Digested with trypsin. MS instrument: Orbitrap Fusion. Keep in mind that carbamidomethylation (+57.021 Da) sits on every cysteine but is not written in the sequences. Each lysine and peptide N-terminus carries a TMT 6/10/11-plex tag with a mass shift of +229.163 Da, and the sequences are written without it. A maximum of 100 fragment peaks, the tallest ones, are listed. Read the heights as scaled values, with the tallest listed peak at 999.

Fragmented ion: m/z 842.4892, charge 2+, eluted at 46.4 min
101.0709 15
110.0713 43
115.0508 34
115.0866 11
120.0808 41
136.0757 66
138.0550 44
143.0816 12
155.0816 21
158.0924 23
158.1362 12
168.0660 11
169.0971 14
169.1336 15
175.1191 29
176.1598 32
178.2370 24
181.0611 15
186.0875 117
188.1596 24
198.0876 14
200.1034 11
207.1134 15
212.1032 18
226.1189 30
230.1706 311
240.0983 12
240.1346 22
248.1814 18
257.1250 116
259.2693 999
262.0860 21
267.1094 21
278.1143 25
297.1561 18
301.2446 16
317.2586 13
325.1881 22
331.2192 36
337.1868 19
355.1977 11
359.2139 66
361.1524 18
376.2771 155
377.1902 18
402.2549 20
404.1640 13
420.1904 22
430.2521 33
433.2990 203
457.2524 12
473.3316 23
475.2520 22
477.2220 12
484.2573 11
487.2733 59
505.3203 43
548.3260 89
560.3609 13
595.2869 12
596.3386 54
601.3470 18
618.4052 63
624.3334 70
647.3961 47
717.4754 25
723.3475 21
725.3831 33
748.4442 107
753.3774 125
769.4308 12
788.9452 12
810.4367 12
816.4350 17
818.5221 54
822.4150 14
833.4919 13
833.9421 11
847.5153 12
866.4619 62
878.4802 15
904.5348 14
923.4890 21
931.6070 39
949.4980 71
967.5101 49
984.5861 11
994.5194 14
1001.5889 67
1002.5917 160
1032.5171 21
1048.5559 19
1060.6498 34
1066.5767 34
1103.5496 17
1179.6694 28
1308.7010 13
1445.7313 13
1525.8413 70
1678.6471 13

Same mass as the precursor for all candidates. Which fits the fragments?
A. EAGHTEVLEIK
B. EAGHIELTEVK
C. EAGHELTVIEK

Result: C, EAGHELTVIEK. Totals of matched b and y ions: 10 for A, 9 for B and 19 for C.

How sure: secure
Peak assignments:
110.0713 → immonium H
230.1706 → whole tag
331.2192 → a1
359.2139 → b1
376.2771 → y1
377.1902 → b5++
402.2549 → a2
430.2521 → b2
475.2520 → b7-H2O++
484.2573 → b7++
487.2733 → b3
505.3203 → y2
596.3386 → a4
618.4052 → y3
624.3334 → b4
717.4754 → y4
725.3831 → a5
753.3774 → b5
818.5221 → y5
833.4919 → prec-H2O++
866.4619 → b6
931.6070 → y6
949.4980 → b7-H2O
967.5101 → b7
1060.6498 → y7
1066.5767 → b8
1179.6694 → b9
1308.7010 → b10